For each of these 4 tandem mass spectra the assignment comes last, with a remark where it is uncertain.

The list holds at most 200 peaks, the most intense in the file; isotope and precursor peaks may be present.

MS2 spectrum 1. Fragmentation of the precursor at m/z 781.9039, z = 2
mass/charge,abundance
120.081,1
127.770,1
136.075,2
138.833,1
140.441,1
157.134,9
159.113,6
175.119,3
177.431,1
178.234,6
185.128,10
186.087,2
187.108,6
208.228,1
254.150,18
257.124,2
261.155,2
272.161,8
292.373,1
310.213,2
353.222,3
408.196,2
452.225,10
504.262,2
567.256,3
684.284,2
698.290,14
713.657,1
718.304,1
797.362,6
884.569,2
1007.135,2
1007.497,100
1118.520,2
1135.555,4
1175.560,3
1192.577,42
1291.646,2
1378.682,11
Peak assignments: 1007.497: y_8 | 1192.577: y_10 | 254.150: b_3-H2O | 698.290: y_5 | 1378.682: y_12 | 452.225: y_3 | 185.128: b_2 | 157.134: a_2 | 272.161: b_3 | 187.108: int(SV) | 159.113: int(SV-CO) | 797.362: y_6 | 1135.555: y_9 | 353.222: b_4-H2O | 1175.560: y_10-NH3 | 175.119: y_1 | 567.256: y_4 | 1291.646: y_11 | 186.087: int(GQ) | 136.075: immonium Y | 1118.520: y_9-NH3 | 310.213: int(PLV)
Sequence: AISVGQPLVMDYNR
P(correct): 99%
Runners-up: -
Monoisotopic mass: 1561.7923 Da
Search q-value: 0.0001
Source protein: T-cell immunomodulatory protein (LOC113504624, A0A7E5WQ04)
Position in protein: 137-150
Species: Trichoplusia ni

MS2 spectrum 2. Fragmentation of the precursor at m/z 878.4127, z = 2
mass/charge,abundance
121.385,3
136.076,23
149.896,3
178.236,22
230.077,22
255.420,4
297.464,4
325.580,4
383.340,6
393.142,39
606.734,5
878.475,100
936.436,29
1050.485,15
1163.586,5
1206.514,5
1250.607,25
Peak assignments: 393.142: b_3 | 936.436: y_8 | 1250.607: y_11 | 136.076: immonium Y | 230.077: b_2 | 1050.485: y_9 | 1163.586: y_10
Sequence: NDYISINPSNDYVNK
P(correct): 90%
Runners-up: -
Monoisotopic mass: 1754.8111 Da
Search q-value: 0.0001
Source protein: Uncharacterized protein LOC113505133 isoform X1 (LOC113505133, A0A7E5WT63)
Position in protein: 111-125
Species: Trichoplusia ni

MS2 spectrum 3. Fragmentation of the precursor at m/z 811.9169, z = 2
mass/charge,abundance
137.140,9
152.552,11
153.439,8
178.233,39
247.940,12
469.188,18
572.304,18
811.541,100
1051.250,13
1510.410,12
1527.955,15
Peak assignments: 572.304: y_5 | 469.188: b_4
Sequence: [Gln->pyro-Glu]-QIEDIINELPNDVK
P(correct): 60%
Runners-up: -

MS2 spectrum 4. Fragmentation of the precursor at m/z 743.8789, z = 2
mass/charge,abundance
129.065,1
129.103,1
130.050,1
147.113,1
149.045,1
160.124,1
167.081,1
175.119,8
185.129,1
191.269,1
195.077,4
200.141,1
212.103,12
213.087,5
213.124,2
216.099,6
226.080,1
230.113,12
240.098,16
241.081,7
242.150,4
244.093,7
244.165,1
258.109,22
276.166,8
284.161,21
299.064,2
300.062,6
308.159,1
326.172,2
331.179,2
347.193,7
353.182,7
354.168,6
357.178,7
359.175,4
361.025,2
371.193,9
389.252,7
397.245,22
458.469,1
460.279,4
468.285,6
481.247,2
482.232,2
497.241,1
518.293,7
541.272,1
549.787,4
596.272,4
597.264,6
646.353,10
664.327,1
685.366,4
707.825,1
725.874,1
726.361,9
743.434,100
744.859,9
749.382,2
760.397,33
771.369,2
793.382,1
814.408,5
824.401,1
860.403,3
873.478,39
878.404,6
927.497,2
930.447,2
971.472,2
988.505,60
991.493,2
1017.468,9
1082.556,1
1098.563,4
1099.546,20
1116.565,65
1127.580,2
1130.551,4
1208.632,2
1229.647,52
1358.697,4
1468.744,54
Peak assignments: 1116.565: y_9 | 988.505: y_8 | 1229.647: y_10 | 873.478: y_7 | 760.397: y_6 | 258.109: b_2 | 1099.546: y_9-NH3 | 240.098: b_2-H2O | 230.113: a_2 | 646.353: y_5 | 371.193: b_3 | 175.119: y_1 | 276.166: y_2 | 244.093: int(QD) | 353.182: b_3-H2O | 241.081: b_2-NH3 | 389.252: y_3 | 357.178: int(IQD) | 518.293: y_4 | 216.099: int(QD-CO) | 354.168: b_3-NH3 | 1098.563: y_9-H2O | 549.787: y_9-H2O++ | 242.150: int(IQ) | 596.272: b_5-H2O | 1358.697: y_11 | 971.472: y_8-NH3
Sequence: QEIQDLNQELTR
P(correct): 99%
Runners-up: -
Monoisotopic mass: 1485.7423 Da
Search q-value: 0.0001
Source protein: Protein lava lamp-like (LOC113508037, A0A7E5X0V2)
Position in protein: 889-900
Species: Trichoplusia ni

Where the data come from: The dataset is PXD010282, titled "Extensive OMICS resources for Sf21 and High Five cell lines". Species listed for the study: Spodoptera frugiperda and Trichoplusia ni. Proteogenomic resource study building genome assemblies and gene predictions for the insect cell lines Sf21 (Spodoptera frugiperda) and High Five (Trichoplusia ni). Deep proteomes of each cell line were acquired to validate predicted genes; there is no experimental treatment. The peptides result from digestion with trypsin. These are deconvoluted peaks, so an ion of higher charge, the precursor included, can appear at its 1+ m/z.